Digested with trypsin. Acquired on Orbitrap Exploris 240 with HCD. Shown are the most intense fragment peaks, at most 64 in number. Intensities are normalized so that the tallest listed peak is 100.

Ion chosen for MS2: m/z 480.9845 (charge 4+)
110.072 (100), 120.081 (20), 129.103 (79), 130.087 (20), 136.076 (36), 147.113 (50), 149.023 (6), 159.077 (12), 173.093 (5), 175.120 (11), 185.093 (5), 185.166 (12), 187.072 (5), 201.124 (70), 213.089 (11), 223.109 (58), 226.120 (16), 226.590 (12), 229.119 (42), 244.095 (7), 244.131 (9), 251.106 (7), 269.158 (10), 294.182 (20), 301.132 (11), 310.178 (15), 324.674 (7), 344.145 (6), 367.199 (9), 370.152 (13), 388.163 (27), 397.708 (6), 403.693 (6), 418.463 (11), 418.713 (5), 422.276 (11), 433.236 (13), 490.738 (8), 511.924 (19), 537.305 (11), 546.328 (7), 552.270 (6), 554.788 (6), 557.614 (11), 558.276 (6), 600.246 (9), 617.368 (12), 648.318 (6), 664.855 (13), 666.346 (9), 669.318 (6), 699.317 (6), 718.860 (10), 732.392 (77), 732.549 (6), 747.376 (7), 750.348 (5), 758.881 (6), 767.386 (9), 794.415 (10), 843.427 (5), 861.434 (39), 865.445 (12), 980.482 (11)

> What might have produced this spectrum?
SYHPDVNKDAGAEDKFK (prob. 0.99)

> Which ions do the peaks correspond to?
147.113 [y1], 294.182 [y2], 422.276 [y3], 537.305 [y4], 269.158 [y4 2+], 666.346 [y5], 794.415 [y7], 397.708 [y7 2+], 865.445 [y8], 980.482 [y9], 490.738 [y9 2+], 554.788 [y10 2+], 718.860 [y13 2+], 767.386 [y14 2+], 511.924 [y14 3+], 557.614 [y15 3+], 418.463 [y15 4+], 251.106 [b2], 388.163 [b3], 600.246 [b5], 699.317 [b6], 129.103 [y1-H2O], 130.087 [y1-NH3], 324.674 [y5-H2O 2+], 758.881 [y14-NH3 2+], 370.152 [b3-H2O], 223.109 [a2], 159.077 [DA-CO internal], 185.093 [PD-CO internal], 187.072 [DA internal], 213.089 [PD internal], 244.095 [DAG internal], 244.131 [KD internal], 301.132 [YH internal], 110.072 [immonium H], 120.081 [immonium F], 136.076 [immonium Y], 418.713 [y15 4+ iso1]